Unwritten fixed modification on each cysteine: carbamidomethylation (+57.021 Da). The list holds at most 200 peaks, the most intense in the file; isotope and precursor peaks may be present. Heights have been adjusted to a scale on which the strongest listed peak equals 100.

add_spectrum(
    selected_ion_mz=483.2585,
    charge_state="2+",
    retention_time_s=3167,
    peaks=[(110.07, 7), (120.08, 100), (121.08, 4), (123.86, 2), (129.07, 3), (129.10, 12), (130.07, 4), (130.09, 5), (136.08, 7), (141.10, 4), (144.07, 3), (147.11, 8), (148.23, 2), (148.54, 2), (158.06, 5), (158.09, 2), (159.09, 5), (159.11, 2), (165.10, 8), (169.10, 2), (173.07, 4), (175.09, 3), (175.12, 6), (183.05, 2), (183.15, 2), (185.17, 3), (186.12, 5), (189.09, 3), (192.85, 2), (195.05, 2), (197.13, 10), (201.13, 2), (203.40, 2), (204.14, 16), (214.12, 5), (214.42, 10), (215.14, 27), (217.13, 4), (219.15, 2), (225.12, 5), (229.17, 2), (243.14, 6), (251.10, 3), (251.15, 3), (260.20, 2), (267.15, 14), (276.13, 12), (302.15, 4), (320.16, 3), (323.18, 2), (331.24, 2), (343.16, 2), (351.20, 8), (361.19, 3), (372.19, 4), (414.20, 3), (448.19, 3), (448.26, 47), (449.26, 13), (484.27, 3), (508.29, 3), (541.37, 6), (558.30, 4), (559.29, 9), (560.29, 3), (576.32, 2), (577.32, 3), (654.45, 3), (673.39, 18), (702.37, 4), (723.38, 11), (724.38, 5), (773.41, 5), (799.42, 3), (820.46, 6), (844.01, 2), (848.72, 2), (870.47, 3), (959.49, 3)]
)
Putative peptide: ELFQPFGK
Confidence: high, 99%
Modified residues: none
Calculated monoisotopic mass: 964.5018 Da
Share of listed intensity explained: 56%
Protein match: RNA-binding protein 14 (zgc:77262, Q6P0G2)
Taxon: Danio rerio
Measured neutral mass: 964.502 Da
Order not shown by the fragments: E1-L2
Fragment annotation:
120.08 immonium F
121.08 immonium F isotope
129.10 y1-H2O
130.09 y1-NH3
147.11 y1
186.12 y2-H2O
204.14 y2
215.14 a2
225.12 b2-H2O
243.14 b2
276.13 int. FQ
302.15 int. PFG
351.20 y3
372.19 b3-H2O
448.26 y4
449.26 y4 isotope
559.29 y5-NH3
576.32 y5
723.38 y6

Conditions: Organism(s): Danio rerio. Sample details: material: gastrointestinal tract. Cleaved with trypsin. The instrument in this experiment was Q Exactive HF; ions were fragmented by HCD.